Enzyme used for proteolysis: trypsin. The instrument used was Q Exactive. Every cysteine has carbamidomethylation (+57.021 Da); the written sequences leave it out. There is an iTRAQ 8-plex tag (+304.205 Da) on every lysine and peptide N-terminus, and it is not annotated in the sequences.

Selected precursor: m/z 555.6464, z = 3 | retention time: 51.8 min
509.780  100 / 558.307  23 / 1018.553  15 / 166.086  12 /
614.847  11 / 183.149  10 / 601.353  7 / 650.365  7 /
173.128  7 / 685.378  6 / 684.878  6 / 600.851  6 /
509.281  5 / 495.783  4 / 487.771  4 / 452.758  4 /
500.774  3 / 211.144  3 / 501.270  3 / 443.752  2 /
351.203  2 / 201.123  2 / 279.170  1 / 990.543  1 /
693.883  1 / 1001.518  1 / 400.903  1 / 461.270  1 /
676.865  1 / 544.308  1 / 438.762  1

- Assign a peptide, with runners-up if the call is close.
  GRPTSTNPIASIF (firm)

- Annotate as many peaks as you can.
  - 166.086: y1
- 173.128: int. SI-CO
- 183.149: int. PI-CO
- 201.123: int. SI
- 211.144: int. PI
- 279.170: y2
- 443.752: b6-H2O(2+)
- 452.758: b6(2+)
- 500.774: b7-H2O(2+)
- 501.270: b7-NH3(2+)
- 509.780: b7(2+)
- 558.307: b8(2+)
- 614.847: b9(2+)
- 650.365: b10(2+)
- 684.878: b11-H2O(2+)
- 685.378: b11-H2O(2+) isotope
- 693.883: b11(2+)
- 1001.518: b7-NH3
- 1018.553: b7

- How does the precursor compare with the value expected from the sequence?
  Theory gives m/z 555.6473; the error is then -1.6 ppm.

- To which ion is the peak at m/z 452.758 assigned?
  The ion b6(2+) gives the peak at m/z 452.758; it corresponds to the first 6 residues (GRPTST), charge 2+.

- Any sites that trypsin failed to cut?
  No.